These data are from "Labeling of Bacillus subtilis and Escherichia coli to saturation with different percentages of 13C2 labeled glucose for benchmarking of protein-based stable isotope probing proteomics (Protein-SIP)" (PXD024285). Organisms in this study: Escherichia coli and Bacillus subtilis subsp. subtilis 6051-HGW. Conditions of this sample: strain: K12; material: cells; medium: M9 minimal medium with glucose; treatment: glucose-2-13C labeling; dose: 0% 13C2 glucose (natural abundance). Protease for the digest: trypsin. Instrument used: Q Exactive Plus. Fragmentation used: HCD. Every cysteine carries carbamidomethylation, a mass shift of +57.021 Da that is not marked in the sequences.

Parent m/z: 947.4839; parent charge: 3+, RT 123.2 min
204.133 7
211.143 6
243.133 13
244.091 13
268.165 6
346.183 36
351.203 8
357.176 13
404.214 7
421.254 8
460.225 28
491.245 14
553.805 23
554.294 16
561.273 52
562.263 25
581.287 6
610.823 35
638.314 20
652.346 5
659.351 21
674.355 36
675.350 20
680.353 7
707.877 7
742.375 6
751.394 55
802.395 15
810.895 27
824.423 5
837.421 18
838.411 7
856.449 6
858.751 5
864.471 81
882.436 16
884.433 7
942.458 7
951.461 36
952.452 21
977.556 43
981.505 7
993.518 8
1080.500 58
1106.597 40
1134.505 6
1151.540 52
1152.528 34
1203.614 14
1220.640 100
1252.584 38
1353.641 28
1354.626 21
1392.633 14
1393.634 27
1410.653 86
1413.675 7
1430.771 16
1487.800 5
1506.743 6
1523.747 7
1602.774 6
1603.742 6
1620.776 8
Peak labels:
mz,ion
1220.64,b11
1410.65,y13
864.47,b8
1080.50,y9
751.39,b7
1151.54,y10
561.27,y5
977.56,b9
1106.60,b10
1252.58,y11
346.18,y3
674.36,y6
951.46,y8
610.82,b11^2+
1353.64,y12
460.23,y4
810.90,y15^2+
1393.63,y13-NH3
553.81,b10^2+
659.35,b12^2+
837.42,y7
1430.77,b13
802.40,y15-NH3^2+
1392.63,y13-H2O
1203.61,b11-NH3
357.18,internal LEN
243.13,internal LE
244.09,internal EN
1620.78,y15
421.25,b4
993.52,b19-H2O^2+
680.35,b6
1523.75,y14
211.14,internal PI
1602.77,y15-H2O
1134.51,y10-NH3
268.17,internal PIG
581.29,b5
1487.80,b14
First choice: LGLHCVALLENPIGTTAENYLTNGNR, 0.99
Chemical formula: C122H198N36O40S | Error: +0.4 ppm | Matched intensity: 79% | Backbone bonds with an ion: 20 of 25 | Source protein: D-cysteine desulfhydrase (dcyD, Q8XBC7) | Location: 91-116 | Taxon: Escherichia coli | Observed mass: 2839.430 Da | Order not shown by the fragments: L1-H4, G24-R26